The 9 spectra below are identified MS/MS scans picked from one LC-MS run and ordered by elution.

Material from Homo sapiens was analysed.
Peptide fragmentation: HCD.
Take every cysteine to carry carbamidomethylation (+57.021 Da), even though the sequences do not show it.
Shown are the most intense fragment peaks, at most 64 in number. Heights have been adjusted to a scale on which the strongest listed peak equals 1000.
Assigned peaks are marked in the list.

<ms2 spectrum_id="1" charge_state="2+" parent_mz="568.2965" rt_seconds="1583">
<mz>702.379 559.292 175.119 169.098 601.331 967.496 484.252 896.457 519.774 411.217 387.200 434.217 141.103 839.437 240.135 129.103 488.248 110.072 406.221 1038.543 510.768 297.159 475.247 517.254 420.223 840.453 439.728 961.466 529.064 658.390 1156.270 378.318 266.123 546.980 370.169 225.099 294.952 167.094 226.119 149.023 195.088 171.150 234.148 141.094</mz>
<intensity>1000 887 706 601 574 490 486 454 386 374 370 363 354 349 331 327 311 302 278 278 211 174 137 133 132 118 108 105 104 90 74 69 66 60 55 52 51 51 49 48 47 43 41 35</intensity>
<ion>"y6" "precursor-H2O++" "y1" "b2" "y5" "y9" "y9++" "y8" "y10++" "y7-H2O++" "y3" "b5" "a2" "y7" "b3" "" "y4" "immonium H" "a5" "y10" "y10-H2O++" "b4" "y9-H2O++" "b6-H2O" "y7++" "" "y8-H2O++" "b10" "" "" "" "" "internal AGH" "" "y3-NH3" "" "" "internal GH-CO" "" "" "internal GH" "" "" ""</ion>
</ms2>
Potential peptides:
- PAAGHTLTPDR (prob. 0.99)
Chemical formula: C48H78N16O16
Backbone bonds with an ion: 9 of 10
Residues the ladder does not order: P9-D10

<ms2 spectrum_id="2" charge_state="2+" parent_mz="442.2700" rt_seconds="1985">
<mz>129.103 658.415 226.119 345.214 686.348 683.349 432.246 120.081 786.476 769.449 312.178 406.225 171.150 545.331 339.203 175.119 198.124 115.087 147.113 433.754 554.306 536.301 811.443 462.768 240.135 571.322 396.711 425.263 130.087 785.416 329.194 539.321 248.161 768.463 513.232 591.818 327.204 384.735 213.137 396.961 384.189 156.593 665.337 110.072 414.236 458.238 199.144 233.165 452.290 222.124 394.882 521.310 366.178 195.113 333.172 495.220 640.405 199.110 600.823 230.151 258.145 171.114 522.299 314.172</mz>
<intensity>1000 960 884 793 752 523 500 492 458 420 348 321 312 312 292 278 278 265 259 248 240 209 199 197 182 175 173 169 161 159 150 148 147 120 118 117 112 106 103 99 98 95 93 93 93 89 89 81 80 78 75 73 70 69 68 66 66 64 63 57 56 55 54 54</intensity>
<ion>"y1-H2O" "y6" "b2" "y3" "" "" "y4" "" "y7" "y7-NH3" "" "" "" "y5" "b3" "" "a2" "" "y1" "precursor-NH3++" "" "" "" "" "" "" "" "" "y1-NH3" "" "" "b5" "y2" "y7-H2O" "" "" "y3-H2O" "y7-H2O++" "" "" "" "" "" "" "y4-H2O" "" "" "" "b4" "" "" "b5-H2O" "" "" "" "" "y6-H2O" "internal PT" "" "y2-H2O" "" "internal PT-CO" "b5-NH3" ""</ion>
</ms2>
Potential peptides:
- PQLLSPTK (prob. 0.90)
Chemical formula: C40H70N10O12
Backbone bonds with an ion: 7 of 7
Residues the ladder does not order: none

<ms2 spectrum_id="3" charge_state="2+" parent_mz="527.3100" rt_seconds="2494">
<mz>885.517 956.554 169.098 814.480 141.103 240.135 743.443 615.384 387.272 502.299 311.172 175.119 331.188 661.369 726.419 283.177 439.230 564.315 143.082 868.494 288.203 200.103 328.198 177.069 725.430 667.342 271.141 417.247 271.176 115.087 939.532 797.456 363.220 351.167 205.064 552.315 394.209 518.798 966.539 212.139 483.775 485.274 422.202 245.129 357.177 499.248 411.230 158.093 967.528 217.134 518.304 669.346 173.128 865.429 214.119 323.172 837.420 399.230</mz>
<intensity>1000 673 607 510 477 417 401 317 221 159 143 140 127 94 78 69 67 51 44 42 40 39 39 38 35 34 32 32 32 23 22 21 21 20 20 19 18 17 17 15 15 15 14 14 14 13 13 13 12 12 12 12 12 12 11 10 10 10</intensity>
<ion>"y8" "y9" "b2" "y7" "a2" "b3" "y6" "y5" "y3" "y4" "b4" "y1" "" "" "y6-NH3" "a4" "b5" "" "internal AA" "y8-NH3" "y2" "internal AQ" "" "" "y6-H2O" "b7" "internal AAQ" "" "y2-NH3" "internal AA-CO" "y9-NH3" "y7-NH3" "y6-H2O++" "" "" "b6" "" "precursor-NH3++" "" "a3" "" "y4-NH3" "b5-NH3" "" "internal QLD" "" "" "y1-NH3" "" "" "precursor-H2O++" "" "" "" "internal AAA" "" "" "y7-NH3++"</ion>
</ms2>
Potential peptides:
- PAAAQLDVLR (prob. 0.90)
Chemical formula: C46H80N14O14
Backbone bonds with an ion: 9 of 9
Residues the ladder does not order: none

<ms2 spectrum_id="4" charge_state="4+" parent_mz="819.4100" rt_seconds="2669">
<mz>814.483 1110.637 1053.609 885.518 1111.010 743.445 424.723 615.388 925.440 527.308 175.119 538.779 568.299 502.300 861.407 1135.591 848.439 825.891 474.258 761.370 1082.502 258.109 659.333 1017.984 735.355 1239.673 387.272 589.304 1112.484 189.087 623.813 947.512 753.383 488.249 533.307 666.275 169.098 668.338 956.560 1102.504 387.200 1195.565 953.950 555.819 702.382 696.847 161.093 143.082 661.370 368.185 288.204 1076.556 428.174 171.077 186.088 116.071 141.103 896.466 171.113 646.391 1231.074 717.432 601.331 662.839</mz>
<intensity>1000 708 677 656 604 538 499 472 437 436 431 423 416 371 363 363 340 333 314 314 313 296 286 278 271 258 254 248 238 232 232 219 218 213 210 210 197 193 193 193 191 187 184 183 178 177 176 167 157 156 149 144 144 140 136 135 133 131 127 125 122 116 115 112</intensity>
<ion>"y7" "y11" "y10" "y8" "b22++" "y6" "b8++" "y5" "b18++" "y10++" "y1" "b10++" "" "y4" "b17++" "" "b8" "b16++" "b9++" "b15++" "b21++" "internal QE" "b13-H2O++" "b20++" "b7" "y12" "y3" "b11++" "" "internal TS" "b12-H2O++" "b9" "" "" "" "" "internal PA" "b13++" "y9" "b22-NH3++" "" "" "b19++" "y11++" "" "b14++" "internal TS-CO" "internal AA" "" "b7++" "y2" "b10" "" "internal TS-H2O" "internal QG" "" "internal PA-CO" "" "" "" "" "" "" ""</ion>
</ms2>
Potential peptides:
- HRESPGALVETSAGEEAQGQEGPAAAQLDVLR picked at isotope +1 (prob. 0.90)
Chemical formula: C136H221N43O51
Backbone bonds with an ion: 24 of 31
Residues the ladder does not order: H1-A7, S12-A13

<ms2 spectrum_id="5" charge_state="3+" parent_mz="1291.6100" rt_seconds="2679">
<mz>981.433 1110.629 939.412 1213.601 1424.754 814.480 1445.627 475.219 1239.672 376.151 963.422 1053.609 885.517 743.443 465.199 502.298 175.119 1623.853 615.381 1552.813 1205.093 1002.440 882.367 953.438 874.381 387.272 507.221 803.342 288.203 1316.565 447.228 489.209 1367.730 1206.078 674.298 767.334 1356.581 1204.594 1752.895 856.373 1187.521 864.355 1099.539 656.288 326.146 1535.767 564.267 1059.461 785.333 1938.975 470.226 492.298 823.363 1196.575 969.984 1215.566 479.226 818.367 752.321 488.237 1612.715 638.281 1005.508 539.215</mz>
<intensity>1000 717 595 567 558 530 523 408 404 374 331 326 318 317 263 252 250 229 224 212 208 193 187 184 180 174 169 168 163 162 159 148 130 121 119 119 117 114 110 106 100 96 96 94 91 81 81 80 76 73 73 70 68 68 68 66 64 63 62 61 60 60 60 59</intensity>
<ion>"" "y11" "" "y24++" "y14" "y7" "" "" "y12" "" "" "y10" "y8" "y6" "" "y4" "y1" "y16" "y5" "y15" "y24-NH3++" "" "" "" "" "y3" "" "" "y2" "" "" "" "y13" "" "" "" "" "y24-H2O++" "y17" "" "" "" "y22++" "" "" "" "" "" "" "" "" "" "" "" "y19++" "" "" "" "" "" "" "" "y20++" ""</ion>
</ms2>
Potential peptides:
- (ac)-DPCQGHRESPGALVETSAGEEAQGQEGPAAAQLDVLR (prob. 0.99)
Chemical formula: C159H254N50O61S
Backbone bonds with an ion: 20 of 36
Residues the ladder does not order: D1-L13, V14-E15, T16-S17, G19-E20, P28-A29

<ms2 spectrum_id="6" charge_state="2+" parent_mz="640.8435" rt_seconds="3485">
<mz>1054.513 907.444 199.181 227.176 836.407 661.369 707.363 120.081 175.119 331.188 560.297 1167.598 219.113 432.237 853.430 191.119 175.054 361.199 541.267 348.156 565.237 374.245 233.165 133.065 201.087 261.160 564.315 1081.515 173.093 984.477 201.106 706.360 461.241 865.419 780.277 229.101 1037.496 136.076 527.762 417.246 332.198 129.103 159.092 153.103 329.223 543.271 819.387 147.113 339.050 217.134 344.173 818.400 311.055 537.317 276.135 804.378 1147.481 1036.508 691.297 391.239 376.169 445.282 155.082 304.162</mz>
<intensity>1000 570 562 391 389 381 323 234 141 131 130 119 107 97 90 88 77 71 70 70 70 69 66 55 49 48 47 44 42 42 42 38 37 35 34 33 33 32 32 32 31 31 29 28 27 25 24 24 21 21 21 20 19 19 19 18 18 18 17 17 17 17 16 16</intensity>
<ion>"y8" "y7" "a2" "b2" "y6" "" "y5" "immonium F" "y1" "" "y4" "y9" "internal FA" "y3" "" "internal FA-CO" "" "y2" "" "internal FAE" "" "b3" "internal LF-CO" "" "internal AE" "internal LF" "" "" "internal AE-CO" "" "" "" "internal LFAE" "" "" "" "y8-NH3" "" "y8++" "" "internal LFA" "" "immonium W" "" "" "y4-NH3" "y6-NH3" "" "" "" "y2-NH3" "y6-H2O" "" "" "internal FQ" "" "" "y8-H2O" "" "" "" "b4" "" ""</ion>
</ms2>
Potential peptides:
- ILFAEFQAWR (prob. 0.99)
Chemical formula: C63H89N15O14
Backbone bonds with an ion: 9 of 9
Residues the ladder does not order: none

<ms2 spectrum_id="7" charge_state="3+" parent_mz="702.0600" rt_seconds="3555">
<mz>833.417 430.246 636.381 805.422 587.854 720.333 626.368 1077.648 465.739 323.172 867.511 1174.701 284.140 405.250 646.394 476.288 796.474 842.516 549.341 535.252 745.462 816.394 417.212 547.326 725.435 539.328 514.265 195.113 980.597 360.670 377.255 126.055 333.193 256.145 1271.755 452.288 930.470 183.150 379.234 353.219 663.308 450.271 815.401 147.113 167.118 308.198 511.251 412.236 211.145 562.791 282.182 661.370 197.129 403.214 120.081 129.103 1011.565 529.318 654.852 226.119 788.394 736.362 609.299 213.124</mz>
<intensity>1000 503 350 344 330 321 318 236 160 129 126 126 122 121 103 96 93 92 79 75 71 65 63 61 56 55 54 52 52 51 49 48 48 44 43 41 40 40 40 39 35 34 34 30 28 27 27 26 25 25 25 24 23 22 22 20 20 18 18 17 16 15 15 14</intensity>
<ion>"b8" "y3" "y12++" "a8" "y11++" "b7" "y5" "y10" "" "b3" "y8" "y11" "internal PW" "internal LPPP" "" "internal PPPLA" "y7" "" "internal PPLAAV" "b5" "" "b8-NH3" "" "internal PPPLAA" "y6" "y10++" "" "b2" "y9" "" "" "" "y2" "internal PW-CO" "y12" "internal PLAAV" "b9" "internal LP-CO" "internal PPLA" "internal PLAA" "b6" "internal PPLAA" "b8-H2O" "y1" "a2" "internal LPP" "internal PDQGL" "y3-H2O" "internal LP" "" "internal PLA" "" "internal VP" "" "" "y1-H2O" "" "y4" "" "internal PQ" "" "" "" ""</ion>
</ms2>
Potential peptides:
- PPQPDQGLPPPLAAVPVPWK (prob. 0.99)
Chemical formula: C101H154N24O25
Backbone bonds with an ion: 17 of 19
Residues the ladder does not order: P4-D5

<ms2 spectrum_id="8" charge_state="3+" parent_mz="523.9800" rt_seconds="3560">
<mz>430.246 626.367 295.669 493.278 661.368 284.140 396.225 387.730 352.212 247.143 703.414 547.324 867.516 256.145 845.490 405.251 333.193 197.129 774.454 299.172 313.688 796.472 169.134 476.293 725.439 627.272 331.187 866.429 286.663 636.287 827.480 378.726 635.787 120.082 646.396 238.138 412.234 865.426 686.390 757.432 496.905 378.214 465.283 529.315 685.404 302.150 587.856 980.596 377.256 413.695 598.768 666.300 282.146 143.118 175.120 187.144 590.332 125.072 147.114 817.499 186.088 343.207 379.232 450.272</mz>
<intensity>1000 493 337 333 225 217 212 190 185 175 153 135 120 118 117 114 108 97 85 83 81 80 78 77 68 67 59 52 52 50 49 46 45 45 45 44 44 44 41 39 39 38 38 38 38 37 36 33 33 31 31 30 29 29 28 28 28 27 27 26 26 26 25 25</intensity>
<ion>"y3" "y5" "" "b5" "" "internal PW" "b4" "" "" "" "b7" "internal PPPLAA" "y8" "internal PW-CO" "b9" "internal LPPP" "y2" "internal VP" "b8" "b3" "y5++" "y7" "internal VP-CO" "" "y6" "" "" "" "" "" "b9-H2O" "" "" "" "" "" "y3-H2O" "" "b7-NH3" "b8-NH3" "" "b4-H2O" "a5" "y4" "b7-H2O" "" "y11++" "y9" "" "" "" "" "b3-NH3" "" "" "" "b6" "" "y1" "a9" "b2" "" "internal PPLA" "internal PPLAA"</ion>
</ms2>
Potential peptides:
- QGLPPPLAAVPVPWK (prob. 0.90)
Chemical formula: C77H120N18O17
Backbone bonds with an ion: 13 of 14
Residues the ladder does not order: Q1-G2

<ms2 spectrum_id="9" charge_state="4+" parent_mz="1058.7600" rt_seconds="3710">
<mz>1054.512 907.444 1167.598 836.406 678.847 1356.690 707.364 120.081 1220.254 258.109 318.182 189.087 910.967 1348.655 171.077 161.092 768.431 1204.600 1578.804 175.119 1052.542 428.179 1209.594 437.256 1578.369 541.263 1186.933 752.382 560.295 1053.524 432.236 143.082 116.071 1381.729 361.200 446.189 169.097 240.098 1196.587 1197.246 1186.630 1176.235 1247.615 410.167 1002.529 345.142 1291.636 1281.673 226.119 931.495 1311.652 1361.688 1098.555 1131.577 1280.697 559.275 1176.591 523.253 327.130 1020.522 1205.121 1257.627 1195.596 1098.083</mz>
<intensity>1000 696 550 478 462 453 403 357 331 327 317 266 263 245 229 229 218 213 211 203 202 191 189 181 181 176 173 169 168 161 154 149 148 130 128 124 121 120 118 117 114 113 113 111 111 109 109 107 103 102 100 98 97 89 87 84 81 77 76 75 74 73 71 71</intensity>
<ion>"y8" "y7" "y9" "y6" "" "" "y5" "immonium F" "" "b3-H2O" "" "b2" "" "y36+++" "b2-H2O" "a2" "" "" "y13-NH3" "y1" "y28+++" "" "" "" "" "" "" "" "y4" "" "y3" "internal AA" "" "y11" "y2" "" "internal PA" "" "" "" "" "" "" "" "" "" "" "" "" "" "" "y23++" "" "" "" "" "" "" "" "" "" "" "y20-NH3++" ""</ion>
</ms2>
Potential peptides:
- TSSTLCPAVCPAAGHTLTPDREGKEVDTILFAEFQAWR (prob. 0.90)
Chemical formula: C185H287N51O59S2
Backbone bonds with an ion: 13 of 37
Residues the ladder does not order: T1-S2, S3-C10, P11-H15, T16-D27, T28-I29